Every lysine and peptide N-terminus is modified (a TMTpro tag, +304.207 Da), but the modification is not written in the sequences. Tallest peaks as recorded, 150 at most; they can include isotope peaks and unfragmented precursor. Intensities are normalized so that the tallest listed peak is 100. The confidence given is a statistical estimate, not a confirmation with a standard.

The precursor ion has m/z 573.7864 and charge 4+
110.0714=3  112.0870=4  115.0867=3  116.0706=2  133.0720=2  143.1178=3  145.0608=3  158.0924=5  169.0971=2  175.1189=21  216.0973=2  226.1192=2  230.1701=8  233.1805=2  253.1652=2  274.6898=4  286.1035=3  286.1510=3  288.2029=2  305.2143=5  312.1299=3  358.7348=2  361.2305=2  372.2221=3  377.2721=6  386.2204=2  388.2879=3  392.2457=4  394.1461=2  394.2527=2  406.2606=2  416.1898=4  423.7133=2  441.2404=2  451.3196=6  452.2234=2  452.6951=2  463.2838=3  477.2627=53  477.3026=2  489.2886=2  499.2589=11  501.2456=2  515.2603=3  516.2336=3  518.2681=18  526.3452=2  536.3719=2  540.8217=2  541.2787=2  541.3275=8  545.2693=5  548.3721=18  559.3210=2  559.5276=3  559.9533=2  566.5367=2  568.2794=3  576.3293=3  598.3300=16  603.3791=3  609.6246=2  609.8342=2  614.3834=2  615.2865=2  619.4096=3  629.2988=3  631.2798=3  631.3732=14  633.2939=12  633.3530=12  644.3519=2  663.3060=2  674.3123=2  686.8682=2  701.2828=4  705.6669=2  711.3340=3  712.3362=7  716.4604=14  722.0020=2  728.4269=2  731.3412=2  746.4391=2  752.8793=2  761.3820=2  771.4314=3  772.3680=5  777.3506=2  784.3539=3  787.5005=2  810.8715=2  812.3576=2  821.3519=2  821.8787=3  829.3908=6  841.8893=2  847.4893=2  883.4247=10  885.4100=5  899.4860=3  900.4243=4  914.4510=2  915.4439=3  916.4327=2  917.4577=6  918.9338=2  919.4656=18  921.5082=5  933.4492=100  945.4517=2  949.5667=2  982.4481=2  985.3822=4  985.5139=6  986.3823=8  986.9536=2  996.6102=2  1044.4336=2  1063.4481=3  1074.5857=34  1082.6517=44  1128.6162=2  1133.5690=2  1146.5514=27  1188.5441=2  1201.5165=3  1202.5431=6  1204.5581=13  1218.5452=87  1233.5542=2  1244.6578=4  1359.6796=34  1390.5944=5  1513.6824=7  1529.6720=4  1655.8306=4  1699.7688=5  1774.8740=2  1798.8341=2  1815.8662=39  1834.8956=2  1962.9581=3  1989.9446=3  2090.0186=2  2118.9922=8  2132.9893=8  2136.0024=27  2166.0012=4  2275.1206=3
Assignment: GDVGIRGDP[+15.9949]GDSGRDSQQR, probability 0.75; or none of these, probability 0.25
Matched peaks: 175.1189 y1 | 518.2681 y4 | 633.2939 y5 | 423.7133 y7^2 | 933.4492 y8 | 1218.5452 y11 | 1390.5944 y13 | 516.2336 y14^3 | 1815.8662 y17 | 477.2627 b2 | 576.3293 b3 | 633.3530 b4 | 746.4391 b5 | 1074.5857 b8 | 1244.6578 b10 | 1359.6796 b11 | 1774.8740 b15 | 1989.9446 b17 | 158.0924 y1-NH3 | 286.1510 y2-NH3 | 501.2456 y4-NH3 | 615.2865 y5-H2O | 772.3680 y6-NH3 | 829.3908 y7-NH3 | 915.4439 y8-H2O | 1201.5165 y11-NH3 | 1529.6720 y14-NH3 | 821.8787 y15-NH3^2 | 1699.7688 y16-NH3 | 1798.8341 y17-NH3 | 728.4269 b5-H2O | 145.0608 int(SG) | 216.0973 int(SQ) | 286.1035 int(GDP[+15.9949]) | 416.1898 int(DSGR) | 112.0870 imm(R-NH3) | 305.2143 cleaved tag

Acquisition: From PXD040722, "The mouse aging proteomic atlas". This one is from Mus musculus. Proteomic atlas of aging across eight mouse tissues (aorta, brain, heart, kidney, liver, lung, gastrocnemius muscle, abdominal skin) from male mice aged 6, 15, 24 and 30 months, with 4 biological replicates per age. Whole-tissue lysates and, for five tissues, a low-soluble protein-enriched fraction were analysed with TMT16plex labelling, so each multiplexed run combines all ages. The sample: strain: C57BL/6J; genotype: wild type; mixed in run: ages 6, 15, 24 and 30 months. The digest was prepared with trypsin. Data acquired on Orbitrap Fusion Lumos.